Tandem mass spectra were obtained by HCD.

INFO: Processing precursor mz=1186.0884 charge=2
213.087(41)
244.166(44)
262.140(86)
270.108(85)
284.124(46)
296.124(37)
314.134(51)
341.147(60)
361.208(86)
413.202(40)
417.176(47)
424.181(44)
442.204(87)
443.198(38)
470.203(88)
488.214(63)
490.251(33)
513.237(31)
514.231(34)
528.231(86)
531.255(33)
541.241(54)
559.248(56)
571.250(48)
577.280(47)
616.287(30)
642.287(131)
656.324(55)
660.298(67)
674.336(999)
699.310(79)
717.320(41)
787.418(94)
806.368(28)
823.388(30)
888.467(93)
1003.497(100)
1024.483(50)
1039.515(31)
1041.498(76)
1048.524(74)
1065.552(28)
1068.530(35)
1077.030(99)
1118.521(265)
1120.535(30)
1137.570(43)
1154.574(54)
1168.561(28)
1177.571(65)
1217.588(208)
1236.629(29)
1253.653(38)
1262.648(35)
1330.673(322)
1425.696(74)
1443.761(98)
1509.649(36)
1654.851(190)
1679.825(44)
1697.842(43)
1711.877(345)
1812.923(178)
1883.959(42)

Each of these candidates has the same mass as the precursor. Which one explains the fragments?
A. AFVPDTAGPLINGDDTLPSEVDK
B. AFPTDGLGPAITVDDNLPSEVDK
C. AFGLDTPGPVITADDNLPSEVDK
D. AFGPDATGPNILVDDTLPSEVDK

Answer: D
Matched b and y ion counts: 12 for A, 8 for B, 9 for C and 26 for D.

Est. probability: 99%
Fragment ions:
* 213.087 = int. PD
* 262.140 = y2
* 270.108 = int. GPD
* 284.124 = int. PDA
* 296.124 = int. PSE-18
* 314.134 = int. PSE
* 341.147 = int. GPDA
* 361.208 = y3
* 413.202 = int. PSEV
* 417.176 = int. FGPD
* 470.203 = b5-18
* 488.214 = b5
* 490.251 = y4
* 528.231 = int. PSEVD
* 531.255 = a6
* 541.241 = b6-18
* 559.248 = b6
* 577.280 = y5
* 642.287 = b7-18
* 656.324 = y6-18
* 660.298 = b7
* 674.336 = y6
* 699.310 = b8-18
* 717.320 = b8
* 787.418 = y7
* 888.467 = y8
* 1003.497 = y9
* 1039.515 = y20-18^2
* 1041.498 = b11
* 1048.524 = y20^2
* 1068.530 = y21-17^2
* 1077.030 = y21^2
* 1118.521 = y10
* 1154.574 = b12
* 1177.571 = p-17^2
* 1217.588 = y11
* 1236.629 = b13-17
* 1253.653 = b13
* 1330.673 = y12
* 1443.761 = y13
* 1654.851 = y15
* 1679.825 = b17-18
* 1697.842 = b17
* 1711.877 = y16
* 1812.923 = y17
* 1883.959 = y18